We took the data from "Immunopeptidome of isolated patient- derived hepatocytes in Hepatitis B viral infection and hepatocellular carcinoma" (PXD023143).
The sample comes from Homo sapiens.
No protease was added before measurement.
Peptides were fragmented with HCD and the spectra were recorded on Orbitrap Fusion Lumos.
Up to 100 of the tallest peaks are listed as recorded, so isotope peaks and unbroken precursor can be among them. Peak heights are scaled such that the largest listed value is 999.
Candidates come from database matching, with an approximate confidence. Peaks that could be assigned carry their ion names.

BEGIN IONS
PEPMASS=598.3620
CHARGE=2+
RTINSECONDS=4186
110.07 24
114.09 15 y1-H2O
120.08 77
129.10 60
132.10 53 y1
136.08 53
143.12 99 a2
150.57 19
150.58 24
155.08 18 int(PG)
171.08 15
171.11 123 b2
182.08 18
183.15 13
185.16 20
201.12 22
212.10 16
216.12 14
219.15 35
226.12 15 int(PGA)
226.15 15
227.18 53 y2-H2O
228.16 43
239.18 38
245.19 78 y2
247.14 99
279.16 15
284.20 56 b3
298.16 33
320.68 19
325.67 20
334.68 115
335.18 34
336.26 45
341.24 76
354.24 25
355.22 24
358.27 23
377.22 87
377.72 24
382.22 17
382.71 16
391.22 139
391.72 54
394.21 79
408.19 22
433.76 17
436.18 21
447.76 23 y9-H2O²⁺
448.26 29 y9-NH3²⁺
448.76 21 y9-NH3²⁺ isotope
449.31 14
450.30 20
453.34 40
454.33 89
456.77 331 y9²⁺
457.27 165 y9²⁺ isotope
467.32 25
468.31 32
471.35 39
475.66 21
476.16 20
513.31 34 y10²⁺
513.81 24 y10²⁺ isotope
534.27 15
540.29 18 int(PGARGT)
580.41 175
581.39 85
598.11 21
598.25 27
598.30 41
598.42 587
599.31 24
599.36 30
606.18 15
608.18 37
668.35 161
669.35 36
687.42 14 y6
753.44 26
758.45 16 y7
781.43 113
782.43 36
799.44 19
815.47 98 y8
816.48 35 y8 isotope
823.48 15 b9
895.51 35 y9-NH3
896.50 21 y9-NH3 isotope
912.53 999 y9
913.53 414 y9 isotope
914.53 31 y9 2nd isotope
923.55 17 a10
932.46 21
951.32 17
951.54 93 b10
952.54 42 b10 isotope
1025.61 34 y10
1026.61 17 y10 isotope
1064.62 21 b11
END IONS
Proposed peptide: GLLPGARGTQLL
Match confidence: firm
Calculated monoisotopic mass: 1194.7085 Da | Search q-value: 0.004 | Protein: Peroxisomal bifunctional enzyme (EHHADH, Q08426) | Organism: Homo sapiens